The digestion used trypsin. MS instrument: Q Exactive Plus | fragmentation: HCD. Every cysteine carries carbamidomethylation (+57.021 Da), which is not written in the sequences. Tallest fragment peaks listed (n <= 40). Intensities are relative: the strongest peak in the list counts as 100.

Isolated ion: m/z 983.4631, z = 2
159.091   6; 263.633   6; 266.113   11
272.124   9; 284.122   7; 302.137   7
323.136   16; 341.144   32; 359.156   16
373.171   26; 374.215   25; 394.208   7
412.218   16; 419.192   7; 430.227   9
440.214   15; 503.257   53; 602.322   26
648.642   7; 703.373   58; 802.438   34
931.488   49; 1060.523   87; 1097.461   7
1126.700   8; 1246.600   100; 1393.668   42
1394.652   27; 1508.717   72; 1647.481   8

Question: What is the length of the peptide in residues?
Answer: Peptide length = 17 residues.

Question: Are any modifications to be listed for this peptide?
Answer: Negative.

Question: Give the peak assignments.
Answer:
| m/z | ion |
|---|---|
| 374.215 | y_3 |
| 503.257 | y_4 |
| 602.322 | y_5 |
| 703.373 | y_6 |
| 802.438 | y_7 |
| 931.488 | y_8 |
| 1060.523 | y_9 |
| 1246.600 | y_10 |
| 1393.668 | y_11 |
| 1508.717 | y_12 |
| 302.137 | b_3 |
| 359.156 | b_4 |
| 284.122 | b_3-H2O |
| 341.144 | b_4-H2O |
| 440.214 | b_5-H2O |
| 272.124 | int. GVD |
| 373.171 | int. TGVD |
| 419.192 | int. GVDF |
| 159.091 | immonium W |

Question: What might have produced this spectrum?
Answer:
#1 EATGVDFWEEVTVEQAR (0.99)

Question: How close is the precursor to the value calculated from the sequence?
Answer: By calculation the m/z is 983.4631, which means an error of 0.0 ppm.

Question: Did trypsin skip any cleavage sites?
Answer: No.

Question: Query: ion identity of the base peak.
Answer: That's y_10 at m/z 1246.600, in other words the last 10 residues (WEEVTVEQAR), charge 1+.

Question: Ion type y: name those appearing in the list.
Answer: y3, y4, y5, y6, y7, y8, y9, y10, y11 and y12.